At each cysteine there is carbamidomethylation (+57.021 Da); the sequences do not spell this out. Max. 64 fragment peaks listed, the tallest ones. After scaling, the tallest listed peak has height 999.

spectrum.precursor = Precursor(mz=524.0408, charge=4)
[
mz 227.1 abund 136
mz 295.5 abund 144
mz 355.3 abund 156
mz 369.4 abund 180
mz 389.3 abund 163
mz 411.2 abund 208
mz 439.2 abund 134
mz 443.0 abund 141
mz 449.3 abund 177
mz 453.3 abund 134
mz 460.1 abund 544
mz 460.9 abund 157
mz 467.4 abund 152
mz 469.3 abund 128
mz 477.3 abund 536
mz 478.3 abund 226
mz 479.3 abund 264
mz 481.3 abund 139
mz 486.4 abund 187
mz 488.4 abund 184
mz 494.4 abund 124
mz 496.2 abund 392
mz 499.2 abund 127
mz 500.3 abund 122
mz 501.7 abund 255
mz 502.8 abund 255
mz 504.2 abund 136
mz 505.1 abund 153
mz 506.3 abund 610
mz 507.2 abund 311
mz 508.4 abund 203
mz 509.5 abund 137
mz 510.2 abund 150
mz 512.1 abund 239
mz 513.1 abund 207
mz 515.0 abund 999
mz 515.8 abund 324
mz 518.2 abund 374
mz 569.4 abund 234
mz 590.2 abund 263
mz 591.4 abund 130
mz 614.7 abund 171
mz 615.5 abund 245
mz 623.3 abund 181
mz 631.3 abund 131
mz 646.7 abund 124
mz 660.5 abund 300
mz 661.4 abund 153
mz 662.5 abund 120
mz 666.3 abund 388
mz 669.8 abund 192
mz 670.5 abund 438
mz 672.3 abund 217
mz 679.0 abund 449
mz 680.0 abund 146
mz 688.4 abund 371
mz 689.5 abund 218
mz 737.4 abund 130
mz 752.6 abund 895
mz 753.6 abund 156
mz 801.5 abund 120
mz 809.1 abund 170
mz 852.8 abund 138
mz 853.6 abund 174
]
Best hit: PELHIFQIKGEIGNQLEK
Chance of being right: 0.99
Mods: none
Monoisotopic mass: 2092.1317 Da
Explained intensity: 30%
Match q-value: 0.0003
Precursor neutral mass: 2092.134 Da
Peptide ends: one end was not made by the enzyme
Residues the ladder does not order: L3-H4, Q7-K9, G10-E11, N14-Q15, L16-K18
Fragment matches: 227.1 -> b2; 369.4 -> b6++; 389.3 -> y3; 477.3 -> b4; 478.3 -> b4 M+1; 494.4 -> y9++; 590.2 -> b5; 591.4 -> b5 M+1; 631.3 -> y5; 666.3 -> y17+++; 679.0 -> y12++; 688.4 -> y6; 689.5 -> y6 M+1; 737.4 -> b6; 752.6 -> y13++; 801.5 -> y7; 809.1 -> y14++

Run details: The sample: run type: standard; material: synthetic tryptic peptide pool. Measured on Orbitrap Fusion ETD (CID). Low-resolution MS/MS; allow 0.5 m/z on fragment masses. No biological sample was used; the peptides were synthesised.